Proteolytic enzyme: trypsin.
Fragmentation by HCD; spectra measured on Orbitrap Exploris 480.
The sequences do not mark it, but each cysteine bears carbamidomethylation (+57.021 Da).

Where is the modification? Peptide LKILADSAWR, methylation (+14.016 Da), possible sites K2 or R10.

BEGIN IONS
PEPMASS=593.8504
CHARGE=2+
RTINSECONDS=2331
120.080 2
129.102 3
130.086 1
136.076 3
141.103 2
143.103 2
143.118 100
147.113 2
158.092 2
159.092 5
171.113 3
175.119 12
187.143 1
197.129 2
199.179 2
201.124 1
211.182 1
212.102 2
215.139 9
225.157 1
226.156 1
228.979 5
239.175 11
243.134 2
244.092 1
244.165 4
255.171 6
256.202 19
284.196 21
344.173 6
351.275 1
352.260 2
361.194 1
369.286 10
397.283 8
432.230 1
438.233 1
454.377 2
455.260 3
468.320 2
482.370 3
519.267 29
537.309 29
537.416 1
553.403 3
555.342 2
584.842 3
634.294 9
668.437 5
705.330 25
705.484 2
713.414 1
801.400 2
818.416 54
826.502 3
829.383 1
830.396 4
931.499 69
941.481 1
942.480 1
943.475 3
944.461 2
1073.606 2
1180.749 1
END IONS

Putting the modification on K2 matches y(4) at 519.267, y(7) at 818.416 and y(8) at 931.499; putting it on R10 does not. The modified residue is K2: LK[Methyl]ILADSAWR.

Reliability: 90%
Assigned peaks: 175.119 y(1), 519.267 y(4), 634.294 y(5), 705.330 y(6), 818.416 y(7), 931.499 y(8), 1073.606 y(9), 537.309 y(9)²⁺, 256.202 b(2), 369.286 b(3), 482.370 b(4), 553.403 b(5), 668.437 b(6), 826.502 b(8), 158.092 y(1)-NH3, 344.173 y(2)-NH3, 239.175 b(2)-NH3, 351.275 b(3)-H2O, 352.260 b(3)-NH3, 454.377 a(4), 584.842 precursor-H2O²⁺, 159.092 imm(W)